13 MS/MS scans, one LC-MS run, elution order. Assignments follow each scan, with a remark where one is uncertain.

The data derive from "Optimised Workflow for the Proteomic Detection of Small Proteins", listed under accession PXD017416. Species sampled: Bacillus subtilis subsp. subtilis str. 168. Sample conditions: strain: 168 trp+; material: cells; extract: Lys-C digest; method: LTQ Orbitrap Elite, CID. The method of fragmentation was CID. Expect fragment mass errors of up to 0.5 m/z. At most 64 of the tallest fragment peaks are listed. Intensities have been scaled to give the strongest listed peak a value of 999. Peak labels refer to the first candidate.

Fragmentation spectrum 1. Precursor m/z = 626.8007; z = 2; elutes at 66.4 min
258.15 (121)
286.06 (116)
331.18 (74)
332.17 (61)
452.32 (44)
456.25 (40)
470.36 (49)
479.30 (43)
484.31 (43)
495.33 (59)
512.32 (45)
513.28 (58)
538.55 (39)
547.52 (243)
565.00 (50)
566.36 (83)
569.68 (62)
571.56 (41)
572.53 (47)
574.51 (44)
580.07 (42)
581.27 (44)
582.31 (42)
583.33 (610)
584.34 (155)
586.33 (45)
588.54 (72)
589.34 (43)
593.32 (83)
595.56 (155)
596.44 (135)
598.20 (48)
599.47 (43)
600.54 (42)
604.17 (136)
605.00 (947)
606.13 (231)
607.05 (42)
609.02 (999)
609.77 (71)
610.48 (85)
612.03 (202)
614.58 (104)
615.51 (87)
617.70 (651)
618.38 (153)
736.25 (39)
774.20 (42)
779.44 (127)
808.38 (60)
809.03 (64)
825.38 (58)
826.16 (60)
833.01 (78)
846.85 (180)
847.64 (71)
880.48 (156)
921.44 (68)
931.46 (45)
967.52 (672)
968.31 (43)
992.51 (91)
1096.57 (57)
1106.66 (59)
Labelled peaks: 479.30 [y4], 593.32 [y5], 779.44 [y6], 880.48 [y7], 967.52 [y8], 484.31 [y8^2], 1096.57 [y9], 286.06 [b2], 921.44 [b7], 992.51 [b8], 1106.66 [b9], 456.25 [b4-H2O], 258.15 [a2], 617.70 [precursor-H2O^2]
Proposed peptide: [+57.0215]-VESTWNFANK
Confidence in the match: favoured, 80%
Could also be: something unlisted [outside chance, 20%]

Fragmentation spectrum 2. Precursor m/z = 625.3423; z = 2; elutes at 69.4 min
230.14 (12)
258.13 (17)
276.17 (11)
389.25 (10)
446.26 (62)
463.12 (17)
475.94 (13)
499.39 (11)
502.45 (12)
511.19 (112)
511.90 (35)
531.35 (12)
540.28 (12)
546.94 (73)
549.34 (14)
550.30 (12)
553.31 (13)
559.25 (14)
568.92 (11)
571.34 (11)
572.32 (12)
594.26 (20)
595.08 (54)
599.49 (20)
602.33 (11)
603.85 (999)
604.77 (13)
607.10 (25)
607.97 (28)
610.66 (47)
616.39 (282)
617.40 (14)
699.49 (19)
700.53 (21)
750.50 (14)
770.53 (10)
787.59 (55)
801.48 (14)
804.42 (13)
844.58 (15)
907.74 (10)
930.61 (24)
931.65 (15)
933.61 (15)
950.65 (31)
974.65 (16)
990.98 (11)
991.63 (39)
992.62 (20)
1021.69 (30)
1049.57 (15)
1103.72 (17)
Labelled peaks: 950.65 [y8]
Proposed peptide: LGEYK[+43.0058]GLGIEK
Confidence in the match: probable, 90%
Modified residues: carbamylation on K5
Explained intensity: 1%
Taxon: Bacillus subtilis
Order taken from the database: L1-E3, Y4-K11

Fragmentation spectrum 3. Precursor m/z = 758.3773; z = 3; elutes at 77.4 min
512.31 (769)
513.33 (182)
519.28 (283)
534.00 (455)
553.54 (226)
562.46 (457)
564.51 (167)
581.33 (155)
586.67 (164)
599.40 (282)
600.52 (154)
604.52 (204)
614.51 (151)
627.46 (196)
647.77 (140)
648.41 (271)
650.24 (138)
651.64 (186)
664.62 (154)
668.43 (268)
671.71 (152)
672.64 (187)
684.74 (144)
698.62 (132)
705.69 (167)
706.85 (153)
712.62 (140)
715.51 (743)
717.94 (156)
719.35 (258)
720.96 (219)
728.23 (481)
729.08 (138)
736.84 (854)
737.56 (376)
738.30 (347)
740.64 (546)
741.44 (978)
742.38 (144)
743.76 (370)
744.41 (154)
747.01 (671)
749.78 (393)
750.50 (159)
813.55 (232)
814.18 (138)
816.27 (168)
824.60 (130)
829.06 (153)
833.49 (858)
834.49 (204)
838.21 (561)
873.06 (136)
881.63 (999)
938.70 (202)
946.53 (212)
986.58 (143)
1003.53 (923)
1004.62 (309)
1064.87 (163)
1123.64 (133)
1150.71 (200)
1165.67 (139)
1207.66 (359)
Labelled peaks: 519.28 [y4], 648.41 [y5], 719.35 [y6], 833.49 [y7], 946.53 [y8], 1003.53 [y9], 1150.71 [y10], 1207.66 [y11], 604.52 [y11^2], 838.21 [y16^2], 881.63 [y17^2], 512.31 [b4], 599.40 [b5], 824.60 [b8], 534.00 [b10^2], 1123.64 [b11], 562.46 [b11^2], 664.62 [b13^2], 720.96 [b14^2], 813.55 [b16^2], 750.50 [b7-NH3], 668.43 [y12^2 or a6], 513.33 [b4 M+1], 834.49 [y7 M+1], 1004.62 [y9 M+1]
Proposed peptide: [+43.0058]-KQLVSPAGNQGFGLNAEEENK
Confidence in the match: uncertain, 60%
Could also be: K[+43.0058]QLVSPAGNQGFGLNAEEENK [outside chance, 20%]; something unlisted [outside chance, 20%]

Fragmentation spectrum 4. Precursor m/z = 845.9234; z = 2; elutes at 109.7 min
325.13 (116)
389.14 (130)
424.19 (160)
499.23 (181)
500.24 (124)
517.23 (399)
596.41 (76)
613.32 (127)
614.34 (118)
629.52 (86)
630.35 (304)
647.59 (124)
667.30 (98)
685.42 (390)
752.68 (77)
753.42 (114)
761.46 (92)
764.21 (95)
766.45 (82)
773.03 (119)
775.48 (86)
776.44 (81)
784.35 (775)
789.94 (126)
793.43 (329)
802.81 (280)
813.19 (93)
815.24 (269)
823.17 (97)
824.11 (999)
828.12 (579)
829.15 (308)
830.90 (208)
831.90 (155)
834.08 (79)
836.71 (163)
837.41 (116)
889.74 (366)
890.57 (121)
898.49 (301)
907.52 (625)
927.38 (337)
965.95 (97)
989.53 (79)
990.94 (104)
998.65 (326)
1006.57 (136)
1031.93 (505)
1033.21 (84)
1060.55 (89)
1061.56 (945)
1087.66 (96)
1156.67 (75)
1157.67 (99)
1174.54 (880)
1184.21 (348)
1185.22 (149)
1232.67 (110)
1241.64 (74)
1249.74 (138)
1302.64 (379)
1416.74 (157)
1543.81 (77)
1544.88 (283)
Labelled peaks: 389.14 [y3], 517.23 [y4], 630.35 [y5], 793.43 [y6], 907.52 [y7], 1006.57 [y8], 1249.74 [y11], 614.34 [b6], 685.42 [b7], 784.35 [b8], 898.49 [b9], 1061.56 [b10], 1174.54 [b11], 1302.64 [b12], 1416.74 [b13], 1544.88 [b14], 613.32 [y5-NH3], 775.48 [y6-H2O], 989.53 [y8-NH3], 1060.55 [y9-NH3], 1232.67 [y11-NH3], 325.13 [b3-H2O], 424.19 [b4-H2O], 596.41 [b6-H2O], 667.30 [b7-H2O], 766.45 [b8-H2O], 1156.67 [b11-H2O], 1157.67 [b11-NH3], 499.23 [b5 or y4-H2O]
Proposed peptide: [+57.0215]-IATVGDAVNYIQNQQ
Confidence in the match: favoured, 70%
Could also be: something unlisted [outside chance, 30%]

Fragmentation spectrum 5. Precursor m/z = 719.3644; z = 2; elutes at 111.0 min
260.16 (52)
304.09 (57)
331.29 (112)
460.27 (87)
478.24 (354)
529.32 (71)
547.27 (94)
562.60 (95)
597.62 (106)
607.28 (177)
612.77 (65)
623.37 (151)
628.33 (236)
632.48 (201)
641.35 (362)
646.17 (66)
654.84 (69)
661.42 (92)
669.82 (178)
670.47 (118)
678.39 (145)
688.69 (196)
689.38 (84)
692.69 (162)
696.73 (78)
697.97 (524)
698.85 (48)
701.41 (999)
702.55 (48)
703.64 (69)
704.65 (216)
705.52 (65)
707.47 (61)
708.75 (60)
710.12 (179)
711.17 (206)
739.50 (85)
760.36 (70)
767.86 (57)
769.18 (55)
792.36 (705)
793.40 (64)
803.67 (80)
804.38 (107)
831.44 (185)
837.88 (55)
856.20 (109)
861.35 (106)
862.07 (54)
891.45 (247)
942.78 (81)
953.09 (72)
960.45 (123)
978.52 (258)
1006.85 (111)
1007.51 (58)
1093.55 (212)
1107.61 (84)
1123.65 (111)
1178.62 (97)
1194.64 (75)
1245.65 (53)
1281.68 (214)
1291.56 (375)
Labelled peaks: 260.16 [y2], 331.29 [y3], 478.24 [y4], 607.28 [y5], 678.39 [y6], 792.36 [y7], 891.45 [y8], 978.52 [y9], 1093.55 [y10], 1194.64 [y11], 1281.68 [y12], 641.35 [y12^2], 460.27 [b4], 547.27 [b5], 646.17 [b6], 760.36 [b7], 831.44 [b8], 960.45 [b9], 1107.61 [b10], 1178.62 [b11], 1291.56 [b12], 661.42 [y6-NH3], 632.48 [y12-H2O^2], 529.32 [b5-H2O], 628.33 [b6-H2O], 711.17 [precursor-NH3^2], 793.40 [y7 M+1]
Proposed peptide: [+43.0058]-ISTDSVNAEFALK
Confidence in the match: probable, 90%
Modified residues: carbamylation on the N-terminus
Explained intensity: 51%
Taxon: Bacillus subtilis
Order taken from the database: none

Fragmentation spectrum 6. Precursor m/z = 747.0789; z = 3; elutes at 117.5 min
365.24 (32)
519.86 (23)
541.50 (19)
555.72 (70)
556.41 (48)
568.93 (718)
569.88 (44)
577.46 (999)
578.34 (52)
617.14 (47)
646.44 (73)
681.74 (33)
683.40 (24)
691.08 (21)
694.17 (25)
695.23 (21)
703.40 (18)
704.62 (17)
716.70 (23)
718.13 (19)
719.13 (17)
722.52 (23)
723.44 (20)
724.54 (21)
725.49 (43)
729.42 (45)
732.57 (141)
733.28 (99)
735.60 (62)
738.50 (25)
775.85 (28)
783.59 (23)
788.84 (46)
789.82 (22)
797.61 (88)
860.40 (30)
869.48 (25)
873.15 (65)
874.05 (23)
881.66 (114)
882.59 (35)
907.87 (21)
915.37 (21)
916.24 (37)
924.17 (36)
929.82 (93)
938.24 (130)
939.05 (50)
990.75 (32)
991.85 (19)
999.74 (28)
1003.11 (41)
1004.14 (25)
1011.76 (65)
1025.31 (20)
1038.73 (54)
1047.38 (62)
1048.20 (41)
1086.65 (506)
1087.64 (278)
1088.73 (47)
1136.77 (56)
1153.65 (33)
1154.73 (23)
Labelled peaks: 365.24 [y3], 646.44 [y6], 1086.65 [y10], 519.86 [b10^2], 1153.65 [b11], 577.46 [b11^2], 797.61 [b15^2], 881.66 [b17^2], 938.24 [b18^2], 1011.76 [b19^2], 1087.64 [y10 M+1], 1154.73 [b11 M+1]
Proposed peptide: [+43.0058]-GREVVRALGGDPETLPAIFAK
Confidence in the match: favoured, 65%
Could also be: something unlisted [outside chance, 35%]

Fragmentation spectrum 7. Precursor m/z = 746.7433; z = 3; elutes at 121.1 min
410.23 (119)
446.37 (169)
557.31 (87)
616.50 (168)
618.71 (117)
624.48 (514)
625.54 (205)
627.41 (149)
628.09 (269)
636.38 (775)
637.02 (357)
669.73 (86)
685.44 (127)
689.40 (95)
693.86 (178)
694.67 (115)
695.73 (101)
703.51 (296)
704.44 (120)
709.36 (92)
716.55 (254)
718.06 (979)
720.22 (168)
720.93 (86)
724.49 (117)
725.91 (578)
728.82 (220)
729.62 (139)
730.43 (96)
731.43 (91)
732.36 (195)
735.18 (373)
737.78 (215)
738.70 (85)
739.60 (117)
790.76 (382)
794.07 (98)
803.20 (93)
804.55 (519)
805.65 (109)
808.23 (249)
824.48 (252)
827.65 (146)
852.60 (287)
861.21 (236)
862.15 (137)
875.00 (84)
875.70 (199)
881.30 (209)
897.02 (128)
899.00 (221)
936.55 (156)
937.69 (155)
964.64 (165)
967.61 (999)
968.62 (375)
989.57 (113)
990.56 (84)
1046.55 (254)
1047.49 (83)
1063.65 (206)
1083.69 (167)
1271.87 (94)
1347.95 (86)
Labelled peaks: 446.37 [y4], 616.50 [y6], 703.51 [y7], 804.55 [y8], 989.57 [y10], 1271.87 [y13], 636.38 [y13^2], 693.86 [y14^2], 808.23 [y16^2], 624.48 [b5], 739.60 [b6], 852.60 [b7], 967.61 [b8], 718.06 [b13^2], 897.02 [b17^2], 1046.55 [y11 or b20^2], 704.44 [y7 M+1], 805.65 [y8 M+1], 968.62 [b8 M+1], 990.56 [y10 M+1]
Proposed peptide: [+43.0058]-RVLLVDIDPQGNATSGLGIEK
Confidence in the match: favoured, 75%
Could also be: something unlisted [outside chance, 25%]

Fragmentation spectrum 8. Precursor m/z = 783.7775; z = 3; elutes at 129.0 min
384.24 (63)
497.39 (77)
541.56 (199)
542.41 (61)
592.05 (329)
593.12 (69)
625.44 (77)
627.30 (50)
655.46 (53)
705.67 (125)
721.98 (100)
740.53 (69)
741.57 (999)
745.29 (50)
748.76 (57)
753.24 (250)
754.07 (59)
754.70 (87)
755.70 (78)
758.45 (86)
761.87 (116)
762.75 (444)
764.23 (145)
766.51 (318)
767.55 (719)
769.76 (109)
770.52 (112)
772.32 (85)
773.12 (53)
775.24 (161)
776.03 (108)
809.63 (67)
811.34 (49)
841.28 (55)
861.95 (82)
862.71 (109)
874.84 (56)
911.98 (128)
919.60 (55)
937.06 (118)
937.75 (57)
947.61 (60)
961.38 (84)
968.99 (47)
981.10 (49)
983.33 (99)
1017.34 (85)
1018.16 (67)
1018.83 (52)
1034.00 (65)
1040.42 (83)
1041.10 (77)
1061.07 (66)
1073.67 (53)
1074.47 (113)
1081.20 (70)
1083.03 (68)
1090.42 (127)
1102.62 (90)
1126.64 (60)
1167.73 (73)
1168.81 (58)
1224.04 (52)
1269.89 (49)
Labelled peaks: 541.56 [y10^2], 592.05 [y11^2], 705.67 [y13^2], 861.95 [y16^2], 911.98 [y17^2], 1040.42 [y20^2], 627.30 [b6], 1167.73 [b11], 981.10 [b19^2], 761.87 [y14^2 or b14^2], 1168.81 [b11 M+1]
Proposed peptide: [+43.0058]-QVGEAVSILNLTPRAASPIIEK
Confidence in the match: outside chance, 35%
Could also be: something unlisted [favoured, 65%]

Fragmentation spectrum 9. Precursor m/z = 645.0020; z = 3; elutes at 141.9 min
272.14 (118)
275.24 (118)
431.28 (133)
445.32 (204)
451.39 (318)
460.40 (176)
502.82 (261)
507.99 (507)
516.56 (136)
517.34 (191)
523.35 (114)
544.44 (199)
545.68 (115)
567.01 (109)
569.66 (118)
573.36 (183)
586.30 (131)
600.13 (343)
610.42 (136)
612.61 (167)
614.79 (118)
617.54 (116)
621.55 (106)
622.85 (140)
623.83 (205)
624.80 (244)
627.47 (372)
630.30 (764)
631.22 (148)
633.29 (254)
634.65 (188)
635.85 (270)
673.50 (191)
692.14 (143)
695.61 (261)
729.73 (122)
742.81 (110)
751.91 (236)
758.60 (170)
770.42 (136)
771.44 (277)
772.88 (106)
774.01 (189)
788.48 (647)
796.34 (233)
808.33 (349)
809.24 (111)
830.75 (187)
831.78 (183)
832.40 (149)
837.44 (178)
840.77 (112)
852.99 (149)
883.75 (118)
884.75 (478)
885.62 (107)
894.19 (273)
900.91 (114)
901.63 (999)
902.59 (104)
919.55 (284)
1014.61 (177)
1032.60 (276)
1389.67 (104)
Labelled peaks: 431.28 [y3], 544.44 [y4], 673.50 [y5], 788.48 [y6], 901.63 [y7], 1014.61 [y8], 507.99 [y8^2], 772.88 [y13^2], 830.75 [y14^2], 517.34 [b4], 630.30 [b5], 832.40 [b7], 919.55 [b8], 460.40 [b8^2], 1032.60 [b9], 573.36 [b10^2], 1389.67 [b12], 695.61 [b12^2], 751.91 [b13^2], 808.33 [b14^2], 894.19 [b15^2], 770.42 [y6-H2O], 771.44 [y6-NH3], 600.13 [y10-H2O^2], 451.39 [b8-H2O^2 or y7^2], 631.22 [b5 M+1], 902.59 [y7 M+1]
Proposed peptide: IC[+57.0215]DQISDSILDEILK[+43.0058]K
Confidence in the match: probable, 90%
Modified residues: carbamidomethylation on C2 and carbamylation on K15
Explained intensity: 55%
Taxon: Bacillus subtilis
Order taken from the database: I1-C2, S6-D7

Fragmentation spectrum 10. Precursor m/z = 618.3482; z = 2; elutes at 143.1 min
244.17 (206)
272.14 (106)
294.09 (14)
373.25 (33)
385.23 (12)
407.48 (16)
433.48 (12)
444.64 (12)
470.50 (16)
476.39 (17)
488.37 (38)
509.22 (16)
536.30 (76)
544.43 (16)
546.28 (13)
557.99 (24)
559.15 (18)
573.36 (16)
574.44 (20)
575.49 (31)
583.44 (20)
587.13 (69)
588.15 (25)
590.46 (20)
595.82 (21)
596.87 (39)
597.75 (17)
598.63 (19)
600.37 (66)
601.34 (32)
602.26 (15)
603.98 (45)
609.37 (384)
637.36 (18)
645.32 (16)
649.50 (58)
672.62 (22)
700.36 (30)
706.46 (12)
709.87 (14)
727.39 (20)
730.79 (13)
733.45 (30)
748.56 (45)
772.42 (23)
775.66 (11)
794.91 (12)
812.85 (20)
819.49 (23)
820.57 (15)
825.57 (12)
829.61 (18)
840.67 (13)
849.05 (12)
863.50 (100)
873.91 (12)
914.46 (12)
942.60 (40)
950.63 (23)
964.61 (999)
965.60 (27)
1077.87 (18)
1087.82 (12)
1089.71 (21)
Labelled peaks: 536.30 [y4], 649.50 [y5], 748.56 [y6], 863.50 [y7], 964.61 [y8], 272.14 [b2], 373.25 [b3], 488.37 [b4], 700.36 [b6], 942.60 [b8], 1089.71 [b9], 244.17 [a2], 609.37 [precursor-H2O^2], 965.60 [y8 M+1]
Proposed peptide: [+57.0215]-TITDVIELFK
Confidence in the match: probable, 85%
Could also be: something unlisted [outside chance, 15%]
Modified residues: carbamidomethylation on the N-terminus
Explained intensity: 68%
Taxon: Bacillus subtilis
Order taken from the database: T1-I2, E7-L8

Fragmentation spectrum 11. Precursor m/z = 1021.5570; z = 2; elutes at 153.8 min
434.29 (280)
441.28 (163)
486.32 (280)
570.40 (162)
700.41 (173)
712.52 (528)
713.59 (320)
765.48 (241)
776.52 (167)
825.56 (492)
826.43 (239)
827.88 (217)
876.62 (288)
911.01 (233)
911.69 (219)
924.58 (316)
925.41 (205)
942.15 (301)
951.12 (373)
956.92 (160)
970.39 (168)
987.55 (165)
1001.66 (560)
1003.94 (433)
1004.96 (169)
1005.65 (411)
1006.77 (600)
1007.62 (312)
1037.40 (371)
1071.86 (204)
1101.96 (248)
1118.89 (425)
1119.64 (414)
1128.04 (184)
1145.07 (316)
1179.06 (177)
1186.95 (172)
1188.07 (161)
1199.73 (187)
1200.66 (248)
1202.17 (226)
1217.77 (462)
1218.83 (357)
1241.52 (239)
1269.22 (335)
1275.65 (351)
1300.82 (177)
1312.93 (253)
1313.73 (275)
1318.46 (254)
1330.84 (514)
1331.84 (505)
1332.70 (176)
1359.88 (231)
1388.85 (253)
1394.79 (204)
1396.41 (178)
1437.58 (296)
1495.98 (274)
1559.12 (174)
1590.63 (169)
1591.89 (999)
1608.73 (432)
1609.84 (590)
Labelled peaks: 434.29 [y4], 876.62 [y8], 1005.65 [y9], 1118.89 [y10], 1217.77 [y11], 1330.84 [y12], 712.52 [b6], 825.56 [b7], 924.58 [b8], 1394.79 [b12], 1495.98 [b13], 987.55 [y9-H2O], 1199.73 [y11-H2O], 1312.93 [y12-H2O], 713.59 [b6 M+1], 826.43 [b7 M+1], 925.41 [b8 M+1], 1218.83 [y11 M+1], 1331.84 [y12 M+1]
Proposed peptide: [+43.0058]-VIDNNIIVLEDLTLDTAK
Confidence in the match: uncertain, 40%
Could also be: something unlisted [uncertain, 60%]

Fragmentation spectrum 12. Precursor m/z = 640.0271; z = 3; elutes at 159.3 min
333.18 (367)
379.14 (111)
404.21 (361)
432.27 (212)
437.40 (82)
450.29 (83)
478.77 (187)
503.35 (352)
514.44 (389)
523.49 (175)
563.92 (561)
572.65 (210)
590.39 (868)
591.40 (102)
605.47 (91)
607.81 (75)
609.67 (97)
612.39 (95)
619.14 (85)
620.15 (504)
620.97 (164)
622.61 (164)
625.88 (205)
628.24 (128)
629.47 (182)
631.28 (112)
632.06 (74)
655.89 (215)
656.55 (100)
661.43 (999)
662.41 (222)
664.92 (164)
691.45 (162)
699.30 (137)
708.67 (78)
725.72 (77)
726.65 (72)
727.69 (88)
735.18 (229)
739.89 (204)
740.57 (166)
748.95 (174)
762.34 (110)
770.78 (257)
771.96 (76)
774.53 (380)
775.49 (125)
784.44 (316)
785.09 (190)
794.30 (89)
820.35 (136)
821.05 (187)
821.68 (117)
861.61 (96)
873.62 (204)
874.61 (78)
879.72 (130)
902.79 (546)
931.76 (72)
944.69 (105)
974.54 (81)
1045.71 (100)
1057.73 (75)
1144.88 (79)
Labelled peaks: 333.18 [y3], 404.21 [y4], 503.35 [y5], 590.39 [y6], 661.43 [y7], 774.53 [y8], 873.62 [y9], 437.40 [y9^2], 944.69 [y10], 1057.73 [y11], 735.18 [y15^2], 770.78 [y16^2], 821.05 [y17^2], 902.79 [y18^2], 379.14 [b3], 450.29 [b4], 691.45 [b6], 861.61 [b8], 974.54 [b9], 1045.71 [b10], 523.49 [b10^2], 1144.88 [b11], 629.47 [b12^2], 664.92 [b13^2], 708.67 [b14^2], 432.27 [b4-H2O], 514.44 [b10-H2O^2], 563.92 [b11-H2O^2], 748.95 [b15-H2O^2], 784.44 [b16-H2O^2], 591.40 [y6 M+1], 662.41 [y7 M+1], 775.49 [y8 M+1], 874.61 [y9 M+1]
Proposed peptide: [+43.0058]-AYTAQIAVLAVLASVAADK
Confidence in the match: favoured, 80%
Could also be: something unlisted [outside chance, 20%]

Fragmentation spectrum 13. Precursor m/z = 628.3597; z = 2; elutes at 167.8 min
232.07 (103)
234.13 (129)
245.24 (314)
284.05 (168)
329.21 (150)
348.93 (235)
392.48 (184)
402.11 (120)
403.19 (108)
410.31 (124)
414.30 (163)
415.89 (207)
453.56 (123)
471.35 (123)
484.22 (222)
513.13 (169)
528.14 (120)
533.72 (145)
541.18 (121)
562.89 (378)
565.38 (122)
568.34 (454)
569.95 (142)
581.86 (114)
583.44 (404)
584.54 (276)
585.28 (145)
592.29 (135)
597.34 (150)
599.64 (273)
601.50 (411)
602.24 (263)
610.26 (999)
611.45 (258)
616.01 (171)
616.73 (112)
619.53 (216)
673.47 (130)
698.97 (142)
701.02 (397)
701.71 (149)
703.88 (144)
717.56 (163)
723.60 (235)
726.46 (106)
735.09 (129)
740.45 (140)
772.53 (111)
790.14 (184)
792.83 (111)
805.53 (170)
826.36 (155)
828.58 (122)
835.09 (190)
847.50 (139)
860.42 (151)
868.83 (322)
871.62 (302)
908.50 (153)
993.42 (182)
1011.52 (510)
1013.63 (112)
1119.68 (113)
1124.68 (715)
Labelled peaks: 245.24 [y2], 673.47 [y6], 772.53 [y7], 871.62 [y8], 484.22 [b4], 583.44 [b5], 1011.52 [b9], 1124.68 [b10], 565.38 [b5-H2O], 619.53 [precursor-H2O^2]
Proposed peptide: [+43.0058]-LVEVVEEAVII
Confidence in the match: probable, 85%
Could also be: something unlisted [outside chance, 15%]
Modified residues: carbamylation on the N-terminus
Explained intensity: 23%
Taxon: Bacillus subtilis
Order taken from the database: L1-E3, E6-V9